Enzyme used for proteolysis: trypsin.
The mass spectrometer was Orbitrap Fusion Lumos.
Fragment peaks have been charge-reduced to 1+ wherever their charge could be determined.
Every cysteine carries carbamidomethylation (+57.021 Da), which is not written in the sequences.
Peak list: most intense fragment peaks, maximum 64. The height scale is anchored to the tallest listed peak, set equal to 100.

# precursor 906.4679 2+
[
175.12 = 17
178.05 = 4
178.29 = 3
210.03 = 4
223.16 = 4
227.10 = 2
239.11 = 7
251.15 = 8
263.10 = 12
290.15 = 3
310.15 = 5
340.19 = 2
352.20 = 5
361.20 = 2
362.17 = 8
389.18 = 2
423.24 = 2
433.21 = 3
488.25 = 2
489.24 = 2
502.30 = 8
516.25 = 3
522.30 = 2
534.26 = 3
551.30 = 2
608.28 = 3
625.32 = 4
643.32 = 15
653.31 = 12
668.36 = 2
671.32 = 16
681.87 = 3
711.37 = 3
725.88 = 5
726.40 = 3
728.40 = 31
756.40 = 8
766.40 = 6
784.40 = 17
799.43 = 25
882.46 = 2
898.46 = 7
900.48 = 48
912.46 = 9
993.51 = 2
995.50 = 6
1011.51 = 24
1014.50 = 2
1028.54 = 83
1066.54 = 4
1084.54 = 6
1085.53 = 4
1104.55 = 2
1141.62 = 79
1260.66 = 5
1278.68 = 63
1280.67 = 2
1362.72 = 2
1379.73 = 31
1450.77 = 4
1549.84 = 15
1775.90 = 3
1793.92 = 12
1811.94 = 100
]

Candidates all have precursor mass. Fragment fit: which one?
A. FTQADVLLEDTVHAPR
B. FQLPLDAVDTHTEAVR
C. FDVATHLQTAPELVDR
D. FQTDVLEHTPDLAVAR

Candidate C, FDVATHLQTAPELVDR. In terms of matched b and y ions, the counts are 1 for A, 1 for B, 21 for C and 1 for D.

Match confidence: very strong
Peaks accounted for: 175.12: y1, 290.15: y2, 502.30: y4, 728.40: y6, 799.43: y7, 900.48: y8, 1028.54: y9, 1141.62: y10, 1278.68: y11, 1379.73: y12, 1450.77: y13, 725.88: y13²⁺, 1549.84: y14, 263.10: b2, 362.17: b3, 433.21: b4, 534.26: b5, 671.32: b6, 784.40: b7, 912.46: b8, 1084.54: b10, 711.37: y6-NH3, 882.46: y8-H2O, 1011.51: y9-NH3, 516.25: b5-H2O, 653.31: b6-H2O, 995.50: b9-H2O, 1066.54: b10-H2O, 643.32: a6, 756.40: a7, 1811.94: parent, 223.16: internal HL-CO, 227.10: internal PE, 239.11: internal TH, 251.15: internal HL, 310.15: internal ATH, 340.19: internal PEL, 352.20: internal THL, 423.24: internal ATHL